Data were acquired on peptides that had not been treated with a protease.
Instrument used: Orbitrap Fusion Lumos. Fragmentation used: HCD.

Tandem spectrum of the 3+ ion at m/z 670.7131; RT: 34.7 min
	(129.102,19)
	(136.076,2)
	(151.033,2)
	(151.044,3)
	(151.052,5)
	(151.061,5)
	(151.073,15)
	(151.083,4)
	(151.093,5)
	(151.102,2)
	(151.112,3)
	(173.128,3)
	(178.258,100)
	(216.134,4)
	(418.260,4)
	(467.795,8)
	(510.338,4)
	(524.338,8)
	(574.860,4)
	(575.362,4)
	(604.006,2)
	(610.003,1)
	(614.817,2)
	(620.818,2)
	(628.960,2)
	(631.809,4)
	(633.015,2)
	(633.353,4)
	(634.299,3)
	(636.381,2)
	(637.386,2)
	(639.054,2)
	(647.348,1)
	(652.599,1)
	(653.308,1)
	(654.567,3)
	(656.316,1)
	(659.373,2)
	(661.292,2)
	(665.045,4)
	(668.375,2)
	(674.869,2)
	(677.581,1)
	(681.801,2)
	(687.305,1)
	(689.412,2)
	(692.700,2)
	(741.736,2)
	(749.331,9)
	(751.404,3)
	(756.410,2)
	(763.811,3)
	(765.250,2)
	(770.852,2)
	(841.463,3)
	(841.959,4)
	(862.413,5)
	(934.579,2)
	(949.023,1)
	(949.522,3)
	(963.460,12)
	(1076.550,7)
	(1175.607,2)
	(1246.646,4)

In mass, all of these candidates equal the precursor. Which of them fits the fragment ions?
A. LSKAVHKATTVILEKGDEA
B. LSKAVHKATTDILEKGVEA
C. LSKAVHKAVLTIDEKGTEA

Answer: C

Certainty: secure
Peak identities: 634.299 y(6); 749.331 y(7); 862.413 y(8); 963.460 y(9); 1076.550 y(10); 1175.607 y(11); 1246.646 y(12); 756.410 y(14)++; 841.463 y(16)++; 604.006 y(17)+++; 949.023 y(18)++; 633.015 y(18)+++; 636.381 b(6); 418.260 b(8)++; 934.579 b(9); 467.795 b(9)++; 524.338 b(10)++; 574.860 b(11)++; 614.817 y(12)-H2O++; 173.128 a(2); 665.045 prec-NH3+++; 575.362 b(11)++ isotope; 633.353 y(18)+++ isotope; 841.959 y(16)++ isotope